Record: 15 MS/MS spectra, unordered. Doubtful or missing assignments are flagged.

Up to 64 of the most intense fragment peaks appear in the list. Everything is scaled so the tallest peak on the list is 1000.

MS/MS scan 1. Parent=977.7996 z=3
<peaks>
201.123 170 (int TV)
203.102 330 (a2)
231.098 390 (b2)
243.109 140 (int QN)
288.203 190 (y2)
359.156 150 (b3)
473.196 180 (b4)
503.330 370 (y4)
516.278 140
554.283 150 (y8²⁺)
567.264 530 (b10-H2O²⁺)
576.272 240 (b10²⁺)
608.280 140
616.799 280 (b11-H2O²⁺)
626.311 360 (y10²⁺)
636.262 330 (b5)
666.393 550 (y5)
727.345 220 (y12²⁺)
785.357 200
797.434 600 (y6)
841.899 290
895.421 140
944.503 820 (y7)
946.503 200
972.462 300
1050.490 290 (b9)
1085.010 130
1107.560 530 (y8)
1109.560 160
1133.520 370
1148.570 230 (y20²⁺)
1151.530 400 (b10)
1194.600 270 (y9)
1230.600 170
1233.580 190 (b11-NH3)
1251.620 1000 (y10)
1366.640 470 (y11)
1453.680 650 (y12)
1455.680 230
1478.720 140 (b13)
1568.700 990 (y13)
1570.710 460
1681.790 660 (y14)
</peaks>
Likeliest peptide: TEQNYKNTATVLDSDGSYFMYSKLR
Confidence: 0.99

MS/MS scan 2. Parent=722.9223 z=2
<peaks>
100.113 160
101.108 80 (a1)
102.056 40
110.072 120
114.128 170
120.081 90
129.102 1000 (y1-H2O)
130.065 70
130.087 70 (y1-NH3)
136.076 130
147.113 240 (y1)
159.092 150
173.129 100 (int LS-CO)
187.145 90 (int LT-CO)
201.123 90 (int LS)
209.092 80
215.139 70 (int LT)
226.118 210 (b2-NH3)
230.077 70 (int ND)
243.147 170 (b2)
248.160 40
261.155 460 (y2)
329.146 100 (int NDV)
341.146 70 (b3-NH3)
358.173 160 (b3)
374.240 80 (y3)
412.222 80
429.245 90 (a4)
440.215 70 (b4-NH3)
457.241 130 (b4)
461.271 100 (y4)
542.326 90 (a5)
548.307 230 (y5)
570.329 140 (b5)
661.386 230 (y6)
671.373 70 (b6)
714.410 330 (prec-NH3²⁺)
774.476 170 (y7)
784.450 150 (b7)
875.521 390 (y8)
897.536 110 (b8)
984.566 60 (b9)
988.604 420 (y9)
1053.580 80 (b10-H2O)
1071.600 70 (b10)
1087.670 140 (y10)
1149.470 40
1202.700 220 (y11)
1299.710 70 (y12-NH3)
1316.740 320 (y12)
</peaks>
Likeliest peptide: KNDVLTLLSSINK
Confidence: 0.99

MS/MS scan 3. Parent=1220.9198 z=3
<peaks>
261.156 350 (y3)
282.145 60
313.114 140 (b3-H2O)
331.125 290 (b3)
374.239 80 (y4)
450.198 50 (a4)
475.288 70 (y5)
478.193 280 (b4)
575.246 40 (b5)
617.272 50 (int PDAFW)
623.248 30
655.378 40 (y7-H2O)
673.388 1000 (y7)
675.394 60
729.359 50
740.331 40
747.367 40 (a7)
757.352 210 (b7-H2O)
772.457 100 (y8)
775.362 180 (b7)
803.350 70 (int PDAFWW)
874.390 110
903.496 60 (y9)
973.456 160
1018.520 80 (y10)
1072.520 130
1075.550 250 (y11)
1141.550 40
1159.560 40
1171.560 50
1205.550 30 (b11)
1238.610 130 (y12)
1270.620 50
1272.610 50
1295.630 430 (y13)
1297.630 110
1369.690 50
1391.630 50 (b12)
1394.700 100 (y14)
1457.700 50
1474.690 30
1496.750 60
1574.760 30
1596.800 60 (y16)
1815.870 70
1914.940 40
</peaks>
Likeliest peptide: DSQFPSIPDAFWWAVVSMTTVGYGDMVPTTIGGK
Confidence: 0.99

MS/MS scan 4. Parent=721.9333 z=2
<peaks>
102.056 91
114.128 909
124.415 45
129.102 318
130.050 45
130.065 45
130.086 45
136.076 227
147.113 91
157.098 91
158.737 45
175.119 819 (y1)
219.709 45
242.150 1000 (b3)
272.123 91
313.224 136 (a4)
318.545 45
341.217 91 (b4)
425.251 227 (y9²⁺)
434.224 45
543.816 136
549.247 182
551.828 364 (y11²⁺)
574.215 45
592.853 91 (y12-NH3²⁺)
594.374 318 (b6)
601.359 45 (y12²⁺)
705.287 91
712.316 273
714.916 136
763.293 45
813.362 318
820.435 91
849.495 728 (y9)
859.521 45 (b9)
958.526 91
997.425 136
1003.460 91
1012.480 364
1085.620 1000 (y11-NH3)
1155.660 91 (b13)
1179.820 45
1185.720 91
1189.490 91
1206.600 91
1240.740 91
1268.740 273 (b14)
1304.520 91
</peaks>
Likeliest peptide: AAVVPRPPAPAGALR
Confidence: 0.90

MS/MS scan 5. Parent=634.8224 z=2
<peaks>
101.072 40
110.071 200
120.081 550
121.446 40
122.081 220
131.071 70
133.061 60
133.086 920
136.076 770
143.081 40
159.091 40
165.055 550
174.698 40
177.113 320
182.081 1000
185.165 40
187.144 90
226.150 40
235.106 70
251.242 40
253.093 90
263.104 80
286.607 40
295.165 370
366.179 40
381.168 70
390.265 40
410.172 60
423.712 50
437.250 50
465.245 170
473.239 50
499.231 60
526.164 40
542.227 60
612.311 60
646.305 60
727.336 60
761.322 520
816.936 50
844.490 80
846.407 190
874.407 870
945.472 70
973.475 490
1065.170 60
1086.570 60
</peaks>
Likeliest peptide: no peptide assigned

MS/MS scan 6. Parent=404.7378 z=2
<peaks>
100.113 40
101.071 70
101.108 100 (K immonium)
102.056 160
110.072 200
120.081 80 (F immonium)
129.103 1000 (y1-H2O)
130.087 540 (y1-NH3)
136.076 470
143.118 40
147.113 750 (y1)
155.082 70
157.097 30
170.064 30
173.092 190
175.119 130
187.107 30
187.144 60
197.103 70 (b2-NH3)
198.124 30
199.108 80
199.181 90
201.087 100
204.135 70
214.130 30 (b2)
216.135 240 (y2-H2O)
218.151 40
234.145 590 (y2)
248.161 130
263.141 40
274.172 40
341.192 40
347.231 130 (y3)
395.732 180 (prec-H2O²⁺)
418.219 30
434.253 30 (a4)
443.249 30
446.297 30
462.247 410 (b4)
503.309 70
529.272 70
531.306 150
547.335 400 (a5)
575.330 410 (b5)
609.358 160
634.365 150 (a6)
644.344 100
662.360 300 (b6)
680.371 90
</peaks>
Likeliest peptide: GRFTISK
Confidence: 0.45

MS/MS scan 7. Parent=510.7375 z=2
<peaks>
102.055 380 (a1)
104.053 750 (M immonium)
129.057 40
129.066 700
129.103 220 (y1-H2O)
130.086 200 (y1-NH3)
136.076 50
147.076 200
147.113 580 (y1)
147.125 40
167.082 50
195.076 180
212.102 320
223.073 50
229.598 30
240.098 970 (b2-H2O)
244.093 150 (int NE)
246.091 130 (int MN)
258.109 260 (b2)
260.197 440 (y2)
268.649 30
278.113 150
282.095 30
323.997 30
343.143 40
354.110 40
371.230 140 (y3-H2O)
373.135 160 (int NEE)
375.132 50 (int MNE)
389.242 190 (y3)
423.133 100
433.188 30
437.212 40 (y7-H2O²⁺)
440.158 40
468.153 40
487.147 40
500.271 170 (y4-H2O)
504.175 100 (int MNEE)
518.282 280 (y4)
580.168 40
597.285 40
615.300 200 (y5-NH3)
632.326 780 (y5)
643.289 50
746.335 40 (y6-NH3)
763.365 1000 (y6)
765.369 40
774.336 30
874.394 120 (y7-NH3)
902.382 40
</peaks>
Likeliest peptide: EQMNEELK
Confidence: 0.95

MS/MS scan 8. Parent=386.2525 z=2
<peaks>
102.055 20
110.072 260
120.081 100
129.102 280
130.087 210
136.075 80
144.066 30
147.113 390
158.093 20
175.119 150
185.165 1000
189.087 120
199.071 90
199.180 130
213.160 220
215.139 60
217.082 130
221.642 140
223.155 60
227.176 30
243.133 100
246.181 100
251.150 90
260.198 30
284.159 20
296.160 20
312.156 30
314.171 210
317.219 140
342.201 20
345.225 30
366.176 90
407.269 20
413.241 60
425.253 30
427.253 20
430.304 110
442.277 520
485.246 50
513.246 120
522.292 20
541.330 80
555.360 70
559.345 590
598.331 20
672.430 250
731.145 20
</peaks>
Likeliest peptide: unassigned

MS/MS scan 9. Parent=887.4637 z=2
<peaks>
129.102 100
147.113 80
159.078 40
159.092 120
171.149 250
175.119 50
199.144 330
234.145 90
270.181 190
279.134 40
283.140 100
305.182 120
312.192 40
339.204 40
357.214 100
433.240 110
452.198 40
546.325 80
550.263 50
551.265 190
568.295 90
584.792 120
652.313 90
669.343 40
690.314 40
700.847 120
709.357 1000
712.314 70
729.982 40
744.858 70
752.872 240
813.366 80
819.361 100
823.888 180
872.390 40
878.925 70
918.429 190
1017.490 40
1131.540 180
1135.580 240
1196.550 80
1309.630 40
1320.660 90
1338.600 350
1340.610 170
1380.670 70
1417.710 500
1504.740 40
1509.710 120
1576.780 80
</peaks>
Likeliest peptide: unassigned

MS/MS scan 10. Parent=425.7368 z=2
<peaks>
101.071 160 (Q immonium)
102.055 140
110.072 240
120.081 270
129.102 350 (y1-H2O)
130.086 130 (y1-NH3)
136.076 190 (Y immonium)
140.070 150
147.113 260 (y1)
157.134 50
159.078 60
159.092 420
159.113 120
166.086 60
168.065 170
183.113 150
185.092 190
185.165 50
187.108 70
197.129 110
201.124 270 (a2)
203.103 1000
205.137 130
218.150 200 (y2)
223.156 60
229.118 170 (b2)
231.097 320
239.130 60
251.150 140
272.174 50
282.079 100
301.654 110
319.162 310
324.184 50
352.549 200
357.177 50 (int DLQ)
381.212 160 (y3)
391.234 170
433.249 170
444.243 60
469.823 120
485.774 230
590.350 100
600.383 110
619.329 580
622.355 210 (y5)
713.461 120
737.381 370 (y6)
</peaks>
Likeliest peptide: LDLQYAK
Confidence: 0.85

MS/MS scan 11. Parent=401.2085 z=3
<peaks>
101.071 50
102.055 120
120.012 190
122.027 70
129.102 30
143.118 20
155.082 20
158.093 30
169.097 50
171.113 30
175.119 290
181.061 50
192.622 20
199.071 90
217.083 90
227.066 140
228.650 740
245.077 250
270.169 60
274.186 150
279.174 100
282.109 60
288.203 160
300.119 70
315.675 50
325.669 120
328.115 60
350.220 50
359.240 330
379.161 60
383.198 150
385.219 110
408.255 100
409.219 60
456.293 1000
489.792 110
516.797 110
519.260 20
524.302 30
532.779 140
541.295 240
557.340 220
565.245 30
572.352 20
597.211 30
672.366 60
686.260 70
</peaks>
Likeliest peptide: not identified

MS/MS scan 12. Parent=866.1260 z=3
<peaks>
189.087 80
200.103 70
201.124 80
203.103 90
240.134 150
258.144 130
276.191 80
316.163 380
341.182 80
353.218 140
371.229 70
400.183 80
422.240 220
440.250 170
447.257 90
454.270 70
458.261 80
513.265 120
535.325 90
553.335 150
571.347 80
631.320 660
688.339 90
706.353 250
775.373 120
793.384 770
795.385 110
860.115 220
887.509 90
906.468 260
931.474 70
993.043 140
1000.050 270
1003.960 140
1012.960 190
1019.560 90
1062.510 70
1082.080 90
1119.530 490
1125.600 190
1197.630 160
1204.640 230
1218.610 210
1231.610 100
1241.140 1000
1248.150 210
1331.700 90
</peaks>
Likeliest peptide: no peptide assigned

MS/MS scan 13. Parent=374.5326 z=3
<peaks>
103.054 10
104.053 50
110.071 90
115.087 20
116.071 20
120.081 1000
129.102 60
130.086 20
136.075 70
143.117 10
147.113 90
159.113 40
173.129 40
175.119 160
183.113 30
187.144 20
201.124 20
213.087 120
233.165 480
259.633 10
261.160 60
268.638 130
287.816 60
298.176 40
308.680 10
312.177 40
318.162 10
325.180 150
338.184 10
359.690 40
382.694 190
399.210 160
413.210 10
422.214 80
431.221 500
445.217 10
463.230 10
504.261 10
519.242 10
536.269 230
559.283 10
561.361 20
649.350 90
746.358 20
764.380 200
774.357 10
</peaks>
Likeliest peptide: no confident match

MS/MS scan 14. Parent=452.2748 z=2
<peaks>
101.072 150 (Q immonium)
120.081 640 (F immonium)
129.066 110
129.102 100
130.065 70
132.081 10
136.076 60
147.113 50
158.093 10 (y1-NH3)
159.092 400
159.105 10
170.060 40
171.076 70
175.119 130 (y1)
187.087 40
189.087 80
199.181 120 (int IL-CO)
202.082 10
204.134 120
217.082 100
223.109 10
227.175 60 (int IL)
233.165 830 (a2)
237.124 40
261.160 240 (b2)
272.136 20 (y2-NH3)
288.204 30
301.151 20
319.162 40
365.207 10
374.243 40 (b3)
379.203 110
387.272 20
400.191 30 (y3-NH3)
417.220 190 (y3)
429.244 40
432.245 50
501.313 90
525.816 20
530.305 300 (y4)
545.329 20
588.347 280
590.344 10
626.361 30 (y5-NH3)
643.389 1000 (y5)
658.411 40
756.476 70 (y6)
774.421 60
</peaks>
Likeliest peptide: FILIQNR
Confidence: 0.85

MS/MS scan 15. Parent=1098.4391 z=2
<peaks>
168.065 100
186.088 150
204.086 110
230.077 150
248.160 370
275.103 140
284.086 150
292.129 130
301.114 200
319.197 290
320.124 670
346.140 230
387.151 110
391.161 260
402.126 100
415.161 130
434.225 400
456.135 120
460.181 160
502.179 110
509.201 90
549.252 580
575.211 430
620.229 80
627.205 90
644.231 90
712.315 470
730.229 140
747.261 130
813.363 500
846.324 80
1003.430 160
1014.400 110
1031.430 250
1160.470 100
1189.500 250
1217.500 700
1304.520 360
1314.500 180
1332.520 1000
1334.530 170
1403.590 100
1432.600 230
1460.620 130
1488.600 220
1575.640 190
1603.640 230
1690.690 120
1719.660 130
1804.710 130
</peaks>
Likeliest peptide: none found

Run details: The sample derives from Mus musculus. Digestion: trypsin. The instrument in this experiment was Q Exactive.